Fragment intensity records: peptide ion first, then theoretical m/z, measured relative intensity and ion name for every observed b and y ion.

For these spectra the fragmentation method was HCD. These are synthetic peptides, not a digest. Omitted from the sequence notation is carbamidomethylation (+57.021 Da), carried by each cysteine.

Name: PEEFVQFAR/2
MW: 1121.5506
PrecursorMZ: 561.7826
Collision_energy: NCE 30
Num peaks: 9
227.103 82 b2
356.145 67 b3
393.224 17 y3
521.283 2 y4
620.352 2 y5
730.341 2 b6
767.420 46 y6
896.462 100 y7
1025.505 60 y8

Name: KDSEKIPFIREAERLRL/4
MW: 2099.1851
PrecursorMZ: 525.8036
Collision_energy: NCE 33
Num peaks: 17
132.102 7 y1
244.129 5 b2
279.198 4 y4^2+
379.238 7 y6^2+
460.204 2 b4
467.277 11 y11^3+
504.972 7 y12^3+
521.809 100 y8^2+
547.670 14 y13^3+
588.299 4 b5
590.684 9 y14^3+
619.695 51 y15^3+
658.037 79 y16^3+
700.412 21 y11^2+
756.954 4 y12^2+
757.468 4 y6
821.002 2 y13^2+

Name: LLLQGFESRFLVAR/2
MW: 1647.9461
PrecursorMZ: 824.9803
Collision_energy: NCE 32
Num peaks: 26
175.119 100 y1
227.175 95 b2
246.156 20 y2
340.259 18 b3
345.224 13 y3
424.759 39 y7^2+
458.309 7 y4
468.318 7 b4
525.340 5 b5
591.325 17 y10^2+
596.330 4 b10^2+
605.377 17 y5
652.872 4 b11^2+
655.354 12 y11^2+
711.896 36 y12^2+
768.438 18 y13^2+
801.451 5 b7
848.510 19 y7
977.553 4 y8
1044.584 9 b9
1181.643 8 y10
1191.652 6 b10
1304.736 12 b11
1309.701 8 y11
1403.805 13 b12
1474.842 50 b13

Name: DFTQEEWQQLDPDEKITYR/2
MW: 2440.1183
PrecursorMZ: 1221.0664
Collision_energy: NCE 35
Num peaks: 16
175.119 22 y1
263.103 26 b2
338.182 10 y2
364.150 12 b3
439.230 23 y3
492.209 5 b4
552.314 12 y4
621.251 12 b5
680.409 19 y5
750.294 5 b6
809.452 38 y6
924.479 3 y7
936.373 2 b7
1021.531 100 y8
1064.432 1 b8
1136.558 10 y9

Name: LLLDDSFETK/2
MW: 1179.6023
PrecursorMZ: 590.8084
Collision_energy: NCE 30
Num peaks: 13
147.113 3 y1
227.175 41 b2
248.160 6 y2
340.259 1 b3
377.203 3 y3
477.724 3 y8^2+
524.271 3 y4
534.266 1 y9^2+
611.304 10 y5
726.330 13 y6
841.357 40 y7
954.441 100 y8
1067.526 13 y9

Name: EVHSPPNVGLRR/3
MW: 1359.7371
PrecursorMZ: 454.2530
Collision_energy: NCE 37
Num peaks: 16
175.119 57 y1
251.166 3 y4^2+
300.701 2 y5^2+
324.161 2 b6^2+
357.722 3 y6^2+
366.177 13 b3
406.248 55 y7^2+
444.304 4 y3
454.775 100 y8^2+
498.291 74 y9^2+
501.326 9 y4
566.820 8 y10^2+
600.394 4 y5
714.437 6 y6
811.490 22 y7
908.542 6 y8

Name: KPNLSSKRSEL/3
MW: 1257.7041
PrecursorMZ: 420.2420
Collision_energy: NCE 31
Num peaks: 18
132.102 8 y1
226.155 3 b2
340.198 5 b3
360.206 3 y6^2+
403.722 8 y7^2+
453.282 7 b4
460.264 10 y8^2+
504.278 13 y4
517.285 25 y9^2+
540.314 2 b5
564.312 6 b10^2+
565.812 100 y10^2+
627.346 2 b6
632.373 12 y5
719.405 35 y6
806.437 72 y7
919.521 46 y8
1033.564 33 y9

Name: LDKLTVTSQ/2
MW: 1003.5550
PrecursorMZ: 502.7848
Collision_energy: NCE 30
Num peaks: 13
147.076 100 y1
229.118 18 b2
234.108 97 y2
335.156 31 y3
357.213 15 b3
434.225 9 y4
470.297 25 b4
571.345 21 b5
670.413 34 b6
771.461 25 b7
776.451 17 y7
858.493 21 b8
891.478 18 y8

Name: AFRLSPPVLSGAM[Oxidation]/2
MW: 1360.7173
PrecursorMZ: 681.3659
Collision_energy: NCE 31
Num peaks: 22
166.053 100 y1
237.090 37 y2
294.112 32 y3
336.695 3 b6^2+
375.214 5 b3
381.144 48 y4
385.221 11 b7^2+
434.756 8 b8^2+
488.298 3 b4
491.298 13 b9^2+
494.228 20 y5
534.814 4 b10^2+
563.324 6 b11^2+
575.330 42 b5
598.843 4 b12^2+
690.349 4 y7
787.402 23 y8
868.504 41 b8
981.588 44 b9
1068.620 25 b10
1125.641 15 b11
1196.679 23 b12

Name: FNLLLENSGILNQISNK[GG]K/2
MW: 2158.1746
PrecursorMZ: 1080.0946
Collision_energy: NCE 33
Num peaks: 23
147.113 2 y1
262.119 95 b2
375.203 100 b3
389.251 15 y2
488.287 23 b4
503.294 14 y3
590.326 53 y4
601.371 8 b5
703.410 19 y5
730.413 5 b6
831.468 10 y6
836.455 3 y14^2+
931.488 3 b8
945.511 30 y7
988.510 3 b9
1058.595 29 y8
1171.679 6 y9
1228.701 23 y10
1315.733 19 y11
1429.776 23 y12
1558.818 24 y13
1671.902 19 y14
1784.986 4 y15

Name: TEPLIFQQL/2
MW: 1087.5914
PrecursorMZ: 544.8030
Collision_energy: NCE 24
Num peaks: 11
132.102 43 y1
231.098 96 b2
260.160 85 y2
388.219 36 y3
441.234 61 b4
535.287 85 y4
554.318 100 b5
701.387 52 b6
829.445 39 b7
858.508 100 y7
957.504 23 b8

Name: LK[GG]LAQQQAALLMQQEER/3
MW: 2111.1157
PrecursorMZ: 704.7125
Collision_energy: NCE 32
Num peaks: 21
175.119 35 y1
304.162 15 y2
334.708 11 b5^2+
356.229 12 b2
398.737 17 b6^2+
433.204 14 y3
462.767 13 b7^2+
469.313 12 b3
498.285 37 b8^2+
533.804 8 b9^2+
540.350 18 b4
561.263 23 y4
668.409 23 b5
689.321 42 y5
796.468 17 b6
820.362 100 y6
933.446 83 y7
1046.530 48 y8
1066.600 13 b9
1117.567 40 y9
1188.604 17 y10

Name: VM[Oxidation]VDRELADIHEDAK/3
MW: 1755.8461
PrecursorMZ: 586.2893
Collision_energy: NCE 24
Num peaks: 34
147.113 12 y1
218.150 67 y2
247.111 12 b2
300.143 8 y5^2+
333.177 3 y3
356.685 23 y6^2+
373.679 2 b6^2+
414.198 5 y7^2+
430.221 7 b7^2+
449.717 4 y8^2+
462.219 7 y4
465.739 4 b8^2+
506.259 2 y9^2+
523.253 12 b9^2+
570.780 1 y10^2+
579.795 2 b10^2+
599.278 15 y5
617.308 1 b5
648.324 7 b11^2+
648.831 9 y11^2+
706.344 9 y12^2+
712.362 5 y6
712.846 4 b12^2+
746.350 5 b6
755.878 40 y13^2+
770.359 100 b13^2+
805.878 6 b14^2+
827.389 8 y7
829.396 15 y14^2+
859.434 4 b7
898.427 6 y8
930.471 3 b8
1045.498 14 b9
1158.582 4 b10

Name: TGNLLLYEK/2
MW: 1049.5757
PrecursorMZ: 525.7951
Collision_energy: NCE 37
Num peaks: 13
147.113 46 y1
159.076 67 b2
273.119 74 b3
276.155 54 y2
386.203 14 b4
439.219 100 y3
499.287 2 b5
552.303 78 y4
612.372 1 b6
665.387 68 y5
778.471 23 y6
892.514 18 y7
949.535 18 y8